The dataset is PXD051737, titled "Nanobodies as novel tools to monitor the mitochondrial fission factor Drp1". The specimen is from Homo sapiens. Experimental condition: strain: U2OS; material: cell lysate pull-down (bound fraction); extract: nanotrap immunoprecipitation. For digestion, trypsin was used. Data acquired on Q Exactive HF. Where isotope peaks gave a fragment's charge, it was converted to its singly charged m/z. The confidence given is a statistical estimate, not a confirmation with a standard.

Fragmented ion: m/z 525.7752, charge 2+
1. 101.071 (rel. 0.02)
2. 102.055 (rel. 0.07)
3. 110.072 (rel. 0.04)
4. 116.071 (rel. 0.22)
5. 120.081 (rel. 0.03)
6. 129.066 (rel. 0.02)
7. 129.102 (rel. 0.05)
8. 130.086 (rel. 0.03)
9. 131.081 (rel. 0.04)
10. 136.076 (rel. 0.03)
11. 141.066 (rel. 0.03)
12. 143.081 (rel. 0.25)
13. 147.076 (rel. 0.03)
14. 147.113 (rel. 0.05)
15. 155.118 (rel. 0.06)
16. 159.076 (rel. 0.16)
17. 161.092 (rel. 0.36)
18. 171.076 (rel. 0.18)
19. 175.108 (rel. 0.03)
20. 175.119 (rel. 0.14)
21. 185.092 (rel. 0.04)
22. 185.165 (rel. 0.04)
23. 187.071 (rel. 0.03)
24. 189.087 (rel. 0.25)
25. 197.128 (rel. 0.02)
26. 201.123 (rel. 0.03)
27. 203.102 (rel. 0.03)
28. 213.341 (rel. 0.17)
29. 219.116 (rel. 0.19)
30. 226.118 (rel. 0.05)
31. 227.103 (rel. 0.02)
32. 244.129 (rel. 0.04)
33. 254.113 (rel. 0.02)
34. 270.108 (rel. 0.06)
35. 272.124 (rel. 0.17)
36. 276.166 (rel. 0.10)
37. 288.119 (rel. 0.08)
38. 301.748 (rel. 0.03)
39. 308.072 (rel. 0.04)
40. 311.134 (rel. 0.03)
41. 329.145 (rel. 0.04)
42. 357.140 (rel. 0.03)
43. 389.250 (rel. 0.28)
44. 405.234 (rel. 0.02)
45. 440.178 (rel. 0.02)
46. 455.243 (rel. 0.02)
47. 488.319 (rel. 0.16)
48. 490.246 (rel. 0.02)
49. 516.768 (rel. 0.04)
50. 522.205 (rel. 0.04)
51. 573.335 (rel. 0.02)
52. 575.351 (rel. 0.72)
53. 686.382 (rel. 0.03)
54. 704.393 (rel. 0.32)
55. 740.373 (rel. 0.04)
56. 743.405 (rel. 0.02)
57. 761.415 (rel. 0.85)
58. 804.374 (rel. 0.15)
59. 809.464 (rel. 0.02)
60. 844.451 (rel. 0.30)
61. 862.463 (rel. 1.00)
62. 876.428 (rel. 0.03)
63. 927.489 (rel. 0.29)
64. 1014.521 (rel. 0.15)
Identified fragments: 102.055 [imm(E)], 131.081 [int(TG-CO)], 141.066 [int(TG-H2O)], 159.076 [int(TG)], 161.092 [a2], 171.076 [b2-H2O], 175.108 [int(TT-CO)], 175.119 [y1], 185.092 [int(TT-H2O)], 187.071 [int(GE)], 189.087 [b2], 203.102 [int(TT)], 270.108 [int(TGE-H2O)], 272.124 [b3-H2O], 276.166 [y2], 288.119 [int(TGE)], 329.145 [b4-H2O], 389.250 [y3], 488.319 [y4], 516.768 [p-H2O++], 575.351 [y5], 686.382 [y6-H2O], 704.393 [y6], 743.405 [y7-H2O], 761.415 [y7], 844.451 [y8-H2O], 862.463 [y8], 876.428 [b9]
Best candidate: STTGESVITR
Posterior probability: 99%
Mods: none; Chemical formula: C42H75N13O18; Intensity explained: 70%; Protein's organism: Homo sapiens; Cleavage: one end was not made by the enzyme